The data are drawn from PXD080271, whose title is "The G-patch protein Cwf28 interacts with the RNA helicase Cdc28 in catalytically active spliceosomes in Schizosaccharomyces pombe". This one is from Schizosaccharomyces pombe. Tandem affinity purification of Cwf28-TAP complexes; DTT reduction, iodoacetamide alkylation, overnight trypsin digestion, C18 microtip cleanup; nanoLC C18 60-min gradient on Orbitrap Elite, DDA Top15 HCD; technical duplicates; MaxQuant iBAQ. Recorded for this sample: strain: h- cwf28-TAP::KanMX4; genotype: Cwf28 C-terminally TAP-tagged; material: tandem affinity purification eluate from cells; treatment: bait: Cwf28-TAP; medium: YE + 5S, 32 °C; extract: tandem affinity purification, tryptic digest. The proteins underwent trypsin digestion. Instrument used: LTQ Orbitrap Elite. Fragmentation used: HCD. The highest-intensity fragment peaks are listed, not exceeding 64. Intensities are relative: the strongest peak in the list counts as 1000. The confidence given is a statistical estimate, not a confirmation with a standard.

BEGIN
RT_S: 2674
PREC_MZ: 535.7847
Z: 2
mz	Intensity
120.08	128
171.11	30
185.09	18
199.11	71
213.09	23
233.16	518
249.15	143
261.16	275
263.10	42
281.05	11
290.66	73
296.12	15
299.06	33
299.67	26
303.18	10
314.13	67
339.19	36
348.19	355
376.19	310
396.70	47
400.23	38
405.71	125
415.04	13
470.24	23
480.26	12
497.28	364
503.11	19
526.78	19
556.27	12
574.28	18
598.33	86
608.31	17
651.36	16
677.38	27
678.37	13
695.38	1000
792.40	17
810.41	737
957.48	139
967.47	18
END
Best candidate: IFDPTPPGAR [0.99]
Modifications: none
Elemental formula: C49H75N13O14
Error: -0.7 ppm
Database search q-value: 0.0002
Protein: Pre-mRNA-splicing factor ATP-dependent RNA helicase-like protein cdc28 (cdc28, Q10752)
Species: Schizosaccharomyces pombe
Neutral mass: 1069.555 Da
Order taken from the database: G8-R10
Labelled peaks: imm(F) at 120.08, internal-PT-28 at 171.11, internal-DP-28 at 185.09, internal-PT at 199.11, internal-DP at 213.09, a2 at 233.16, y5^2+ at 249.15, b2 at 261.16, internal-FD at 263.10, y6-18^2+ at 290.66, internal-DPT-18 at 296.12, y6^2+ at 299.67, y3 at 303.18, internal-DPT at 314.13, y7-18^2+ at 339.19, y7^2+ at 348.19, b3 at 376.19, y8-18^2+ at 396.70, y4 at 400.23, y8^2+ at 405.71, y9-18^2+ at 470.24, y5-17 at 480.26, y5 at 497.28, p-18^2+ at 526.78, b5-18 at 556.27, b5 at 574.28, y6 at 598.33, y7-18 at 677.38, y7 at 695.38, y8-18 at 792.40, y8 at 810.41, y9 at 957.48